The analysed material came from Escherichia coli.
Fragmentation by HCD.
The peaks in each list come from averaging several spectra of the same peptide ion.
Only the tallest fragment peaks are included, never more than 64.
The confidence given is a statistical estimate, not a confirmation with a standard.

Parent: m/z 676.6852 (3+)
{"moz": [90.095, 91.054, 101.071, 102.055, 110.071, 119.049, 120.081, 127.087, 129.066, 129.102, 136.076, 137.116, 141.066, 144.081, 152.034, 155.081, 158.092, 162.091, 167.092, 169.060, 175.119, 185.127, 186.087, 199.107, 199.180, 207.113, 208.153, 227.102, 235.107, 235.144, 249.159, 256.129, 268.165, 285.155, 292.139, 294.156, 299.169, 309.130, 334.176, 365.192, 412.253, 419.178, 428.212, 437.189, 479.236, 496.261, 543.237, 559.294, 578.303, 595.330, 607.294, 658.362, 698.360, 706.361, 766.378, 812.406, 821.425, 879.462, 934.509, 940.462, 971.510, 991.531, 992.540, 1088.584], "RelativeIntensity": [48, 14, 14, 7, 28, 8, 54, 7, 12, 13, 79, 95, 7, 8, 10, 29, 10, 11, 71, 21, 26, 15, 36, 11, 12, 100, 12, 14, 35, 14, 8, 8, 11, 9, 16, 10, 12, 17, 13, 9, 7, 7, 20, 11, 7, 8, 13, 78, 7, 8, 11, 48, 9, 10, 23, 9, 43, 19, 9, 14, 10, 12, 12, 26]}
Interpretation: SFVAVH[Carbamidomethyl]NQPGLYVGQQAR
Assignment confidence: 99%
Close rivals: none
Elemental formula: C90H138N28O26
Matched intensity: 56%
Cleavages seen: 11 of 17
From protein: Outer membrane protein Slp (slp, P37194)
Order not shown by the fragments: S1-F2, A4-H6, G14-A17
Peaks accounted for:
175.119: y(1)
559.294: y(5)
658.362: y(6)
821.425: y(7)
934.509: y(8)
991.531: y(9)
1088.584: y(10)
235.107: b(2)
334.176: b(3)
698.360: b(6)
812.406: b(7)
940.462: b(8)
158.092: y(1)-NH3
207.113: a(2)
127.087: internal PG-CO
155.081: internal PG
186.087: internal GQ
268.165: internal PGL
285.155: internal VGQ
294.156: internal VH[Carbamidomethyl]
309.130: internal H[Carbamidomethyl]N
365.192: internal AVH[Carbamidomethyl]
437.189: internal H[Carbamidomethyl]NQ
479.236: internal AVH[Carbamidomethyl]N
101.071: imm Q
110.071: imm H
120.081: imm F
136.076: imm Y
992.540: y(9) 13C